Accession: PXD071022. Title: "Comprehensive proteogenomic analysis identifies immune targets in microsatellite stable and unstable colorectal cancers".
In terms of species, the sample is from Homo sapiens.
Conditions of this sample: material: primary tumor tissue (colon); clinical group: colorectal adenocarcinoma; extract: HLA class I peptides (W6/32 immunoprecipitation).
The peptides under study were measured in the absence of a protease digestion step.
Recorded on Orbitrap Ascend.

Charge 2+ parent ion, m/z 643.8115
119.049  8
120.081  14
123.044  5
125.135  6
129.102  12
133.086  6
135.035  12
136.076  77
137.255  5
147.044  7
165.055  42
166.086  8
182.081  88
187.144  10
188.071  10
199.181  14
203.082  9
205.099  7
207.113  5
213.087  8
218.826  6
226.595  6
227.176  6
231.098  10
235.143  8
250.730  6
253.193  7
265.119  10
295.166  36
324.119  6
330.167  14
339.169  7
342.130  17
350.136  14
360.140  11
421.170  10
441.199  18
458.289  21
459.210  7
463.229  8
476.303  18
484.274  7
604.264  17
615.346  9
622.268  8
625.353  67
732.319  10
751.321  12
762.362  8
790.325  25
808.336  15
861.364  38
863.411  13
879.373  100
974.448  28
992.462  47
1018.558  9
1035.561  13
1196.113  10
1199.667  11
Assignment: ETEVYEGALLY
Confidence in the match: very strong
Mods: none | Theoretical neutral mass: 1285.6078 Da | Explained intensity: 60% | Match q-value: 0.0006 | Protein match: Kelch-like protein 22 (KLHL22, Q53GT1) | Location: 210-220 | Taxon: Homo sapiens | Measured neutral mass: 1285.608 Da | Order taken from the database: E1-T2
Ion assignments:
182.081 → y1
295.166 → y2
231.098 → b2
360.140 → b3
459.210 → b4
622.268 → b5
751.321 → b6
808.336 → b7
879.373 → b8
992.462 → b9
213.087 → b2-H2O
342.130 → b3-H2O
441.199 → b4-H2O
604.264 → b5-H2O
790.325 → b7-H2O
861.364 → b8-H2O
974.448 → b9-H2O
199.181 → internal LL-CO
227.176 → internal LL
330.167 → internal TEV
350.136 → internal YEG
421.170 → internal YEGA
136.076 → imm(Y)